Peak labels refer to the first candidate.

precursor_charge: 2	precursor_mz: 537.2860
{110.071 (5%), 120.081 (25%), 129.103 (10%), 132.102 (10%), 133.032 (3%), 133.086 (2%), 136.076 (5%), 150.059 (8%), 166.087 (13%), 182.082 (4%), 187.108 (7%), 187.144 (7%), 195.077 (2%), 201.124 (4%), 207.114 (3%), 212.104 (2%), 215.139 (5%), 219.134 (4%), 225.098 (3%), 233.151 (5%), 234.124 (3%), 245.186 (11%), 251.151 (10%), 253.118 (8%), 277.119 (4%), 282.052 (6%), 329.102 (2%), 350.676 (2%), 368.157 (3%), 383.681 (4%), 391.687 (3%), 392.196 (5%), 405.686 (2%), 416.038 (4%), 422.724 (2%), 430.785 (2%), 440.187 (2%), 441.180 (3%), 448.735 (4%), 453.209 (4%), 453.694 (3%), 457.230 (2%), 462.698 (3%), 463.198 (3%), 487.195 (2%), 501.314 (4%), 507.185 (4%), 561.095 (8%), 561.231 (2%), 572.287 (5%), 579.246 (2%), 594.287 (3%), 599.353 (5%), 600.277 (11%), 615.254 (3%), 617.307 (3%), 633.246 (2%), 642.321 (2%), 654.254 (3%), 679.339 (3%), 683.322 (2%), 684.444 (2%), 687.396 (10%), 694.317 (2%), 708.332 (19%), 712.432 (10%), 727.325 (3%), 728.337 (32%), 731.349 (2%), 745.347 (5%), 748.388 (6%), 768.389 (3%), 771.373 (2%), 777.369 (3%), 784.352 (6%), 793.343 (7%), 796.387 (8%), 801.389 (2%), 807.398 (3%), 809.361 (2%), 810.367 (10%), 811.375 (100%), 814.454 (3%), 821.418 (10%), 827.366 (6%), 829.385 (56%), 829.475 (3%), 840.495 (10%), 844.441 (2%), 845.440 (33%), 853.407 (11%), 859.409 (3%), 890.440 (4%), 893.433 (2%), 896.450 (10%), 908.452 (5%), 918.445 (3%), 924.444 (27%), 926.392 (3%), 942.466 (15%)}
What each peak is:
- b7-H2O, 811.375
- b7, 829.385
- b6, 728.337
- imm(F), 120.081
- b8, 942.466
- b5, 600.277
- y2, 245.186
- y1, 132.102
- b2, 251.151
- int. TL-CO, 187.144
- imm(H), 110.071
- a5, 572.287
- int. TL, 215.139
- b4, 453.209
- int. HS, 225.098
- a7, 801.389
- int. HSDF, 487.195
Rank 1: IHSDFQTLI (99%)
Calculated mass: 1072.5553 Da; Precursor mass error: +2.0 ppm; Share of listed intensity explained: 42%; Backbone bonds with an ion: 6 of 8; Taxon: Homo sapiens; Neutral mass: 1072.557 Da; Order taken from the database: I1-H2, S3-D4
Another precursor seems to contribute: IHDLDNISF, 2+, precursor 537.27. Ions: y1 166.087, y2 253.118, b5 594.287, b6 708.332, b7 821.418, b8 908.452

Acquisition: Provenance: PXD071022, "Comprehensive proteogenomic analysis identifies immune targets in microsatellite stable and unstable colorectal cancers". Origin (species): Homo sapiens. Experimental condition: material: primary tumor tissue (colon); clinical group: colorectal adenocarcinoma; extract: HLA class I peptides (W6/32 immunoprecipitation). No digest: the peptides were measured without adding a protease. The instrument in this experiment was Orbitrap Ascend.